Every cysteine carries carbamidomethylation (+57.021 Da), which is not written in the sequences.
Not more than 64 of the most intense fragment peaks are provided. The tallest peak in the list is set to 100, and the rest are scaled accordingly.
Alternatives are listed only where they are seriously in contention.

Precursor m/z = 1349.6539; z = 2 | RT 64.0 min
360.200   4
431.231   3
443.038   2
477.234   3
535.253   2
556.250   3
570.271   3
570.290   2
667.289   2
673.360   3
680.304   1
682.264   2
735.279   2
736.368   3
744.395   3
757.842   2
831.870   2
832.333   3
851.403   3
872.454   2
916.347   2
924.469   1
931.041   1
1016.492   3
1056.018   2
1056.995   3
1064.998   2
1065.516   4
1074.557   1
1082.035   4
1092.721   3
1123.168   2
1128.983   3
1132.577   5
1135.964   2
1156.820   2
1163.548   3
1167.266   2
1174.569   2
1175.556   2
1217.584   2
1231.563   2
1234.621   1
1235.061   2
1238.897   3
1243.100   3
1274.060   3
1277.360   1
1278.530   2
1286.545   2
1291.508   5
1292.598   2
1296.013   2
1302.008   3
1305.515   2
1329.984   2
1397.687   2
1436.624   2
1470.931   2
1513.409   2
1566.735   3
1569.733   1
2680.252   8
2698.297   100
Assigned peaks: [(360.200, "y3 +QGR"), (431.231, "y4 +A"), (673.360, "y6 +EI"), (744.395, "y7 +A"), (872.454, "y8 +Q"), (1132.577, "y10 +PY"), (1016.492, "y17(2+)"), (1064.998, "y18(2+) +P"), (1243.100, "y21(2+) +LEN"), (570.290, "b5"), (1174.569, "b10"), (1566.735, "b13 +QYT"), (1056.018, "y18-H2O(2+)"), (2698.297, "p")]
Candidate: NVLENPGWYTQYTPYQAEIAQGR
Assignment confidence: probable
Precursor error: +4.0 ppm; Cleavages seen: 10 of 22; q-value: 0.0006; Source protein: Glycine cleavage system P protein (CHLRE_12g534800v5, A8IVM9); Residues: 170-192; Measured neutral mass: 2697.293 Da; Order not shown by the fragments: N1-V2, L3-N5, G7-T10, Q11-T13, P14-Y15, E18-I19, Q21-R23

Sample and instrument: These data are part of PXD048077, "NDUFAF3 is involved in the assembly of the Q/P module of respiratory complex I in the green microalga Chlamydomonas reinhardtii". The biological source of the sample is Chlamydomonas reinhardtii. Experimental condition: material: purified mitochondria; extract: immunoprecipitation eluate. Enzyme used for proteolysis: trypsin. Data acquired on Q Exactive.